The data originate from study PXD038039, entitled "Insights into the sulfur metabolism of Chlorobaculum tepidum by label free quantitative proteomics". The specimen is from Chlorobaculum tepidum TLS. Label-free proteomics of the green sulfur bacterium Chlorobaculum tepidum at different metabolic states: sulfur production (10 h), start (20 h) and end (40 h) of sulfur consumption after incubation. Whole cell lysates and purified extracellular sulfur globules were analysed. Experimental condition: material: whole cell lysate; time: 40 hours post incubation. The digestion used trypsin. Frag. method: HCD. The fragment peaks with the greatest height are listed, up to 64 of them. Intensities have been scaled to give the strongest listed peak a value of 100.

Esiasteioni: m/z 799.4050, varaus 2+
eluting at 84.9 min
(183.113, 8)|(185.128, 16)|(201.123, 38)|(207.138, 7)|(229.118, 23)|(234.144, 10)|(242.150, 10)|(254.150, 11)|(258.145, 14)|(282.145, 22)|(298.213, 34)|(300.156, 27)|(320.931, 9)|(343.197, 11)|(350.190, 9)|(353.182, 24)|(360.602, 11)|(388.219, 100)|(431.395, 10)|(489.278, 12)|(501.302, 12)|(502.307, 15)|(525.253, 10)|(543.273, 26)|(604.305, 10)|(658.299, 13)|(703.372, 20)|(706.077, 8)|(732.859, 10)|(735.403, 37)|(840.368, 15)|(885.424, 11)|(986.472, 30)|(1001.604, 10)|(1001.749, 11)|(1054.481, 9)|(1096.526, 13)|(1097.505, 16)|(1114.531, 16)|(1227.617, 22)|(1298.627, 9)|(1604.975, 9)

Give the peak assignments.
201.123	a2
986.472	y8
300.156	b3
543.273	y4
353.182	b4-H2O
229.118	b2
1227.617	y10
282.145	b3-H2O
1097.505	y9-NH3
1114.531	y9
185.128	int AL
258.145	y2-NH3
658.299	y5
1096.526	y9-H2O
885.424	y7
343.197	int LQT
242.150	int LQ

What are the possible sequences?
EVAALQTNLDHMQK
Posterior probability: 99%
Could also be: n/a

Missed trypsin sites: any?
Zero missed sites.